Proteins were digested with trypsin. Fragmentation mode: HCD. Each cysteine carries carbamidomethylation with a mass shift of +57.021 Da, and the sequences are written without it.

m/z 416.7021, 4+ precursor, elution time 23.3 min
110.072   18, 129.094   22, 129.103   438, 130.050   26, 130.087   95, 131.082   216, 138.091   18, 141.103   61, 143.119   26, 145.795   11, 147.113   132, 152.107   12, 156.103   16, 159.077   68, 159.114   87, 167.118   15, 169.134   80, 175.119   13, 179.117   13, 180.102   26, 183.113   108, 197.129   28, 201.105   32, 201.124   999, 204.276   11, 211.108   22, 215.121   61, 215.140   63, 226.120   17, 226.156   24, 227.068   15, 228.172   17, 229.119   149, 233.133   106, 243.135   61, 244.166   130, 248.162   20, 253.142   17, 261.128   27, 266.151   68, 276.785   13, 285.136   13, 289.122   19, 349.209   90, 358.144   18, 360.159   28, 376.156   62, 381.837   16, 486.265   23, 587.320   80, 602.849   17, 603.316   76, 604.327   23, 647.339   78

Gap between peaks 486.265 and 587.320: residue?
The match is threonine (T): gap 101.055, residue mass 101.048.

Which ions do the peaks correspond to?
m/z 147.113: y_1
m/z 248.162: y_2
m/z 349.209: y_3
m/z 486.265: y_4
m/z 587.320: y_5
m/z 229.119: b_2
m/z 376.156: b_3
m/z 129.103: y_1-H2O
m/z 130.087: y_1-NH3
m/z 211.108: b_2-H2O
m/z 358.144: b_3-H2O
m/z 201.124: a_2
m/z 215.140: internal LE-CO
m/z 233.133: internal LM[Oxidation]-CO
m/z 243.135: internal LE
m/z 261.128: internal LM[Oxidation]
m/z 110.072: imm(H)

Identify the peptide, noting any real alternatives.
DLM[Oxidation]LEESDKTHTTK
P(correct): 0.99

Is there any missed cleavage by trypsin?
1 left uncut: after K9.

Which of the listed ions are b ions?
b2 and b3.